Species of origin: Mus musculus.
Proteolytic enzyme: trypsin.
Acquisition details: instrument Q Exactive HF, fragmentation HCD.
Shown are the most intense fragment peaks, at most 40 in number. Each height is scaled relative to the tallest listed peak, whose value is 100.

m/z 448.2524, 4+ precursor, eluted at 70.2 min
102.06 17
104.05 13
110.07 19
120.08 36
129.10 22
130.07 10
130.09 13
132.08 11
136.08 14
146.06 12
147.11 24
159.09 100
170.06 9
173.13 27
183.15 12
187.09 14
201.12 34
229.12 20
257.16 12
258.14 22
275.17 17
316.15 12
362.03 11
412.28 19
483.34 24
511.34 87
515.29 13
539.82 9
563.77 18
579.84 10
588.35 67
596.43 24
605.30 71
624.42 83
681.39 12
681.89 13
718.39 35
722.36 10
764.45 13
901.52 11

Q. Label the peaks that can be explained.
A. imm W (159.09) | y9^2 (588.35) | imm F (120.08) | a2 (201.12) | y1 (147.11) | y1-H2O (129.10) | y2-NH3 (258.14) | b2 (229.12) | imm H (110.07) | y2 (275.17) | imm E (102.06) | y1-NH3 (130.09) | PIFRIH internal (764.45) | y10^2 iso1 (681.89) | y10^2 (681.39) | b3 (316.15) | y2-H2O (257.16) | y9-NH3^2 (579.84) | y8^2 (539.82)

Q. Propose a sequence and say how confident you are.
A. VESLWPIFRIHHQK (confidence 99%)
Probably co-isolated: RVVGVLLGSWQK, charge 3, m/z 447.94; its peaks: b5 (511.34) | y5 (605.30) | b6 (624.42) | y6 (718.39)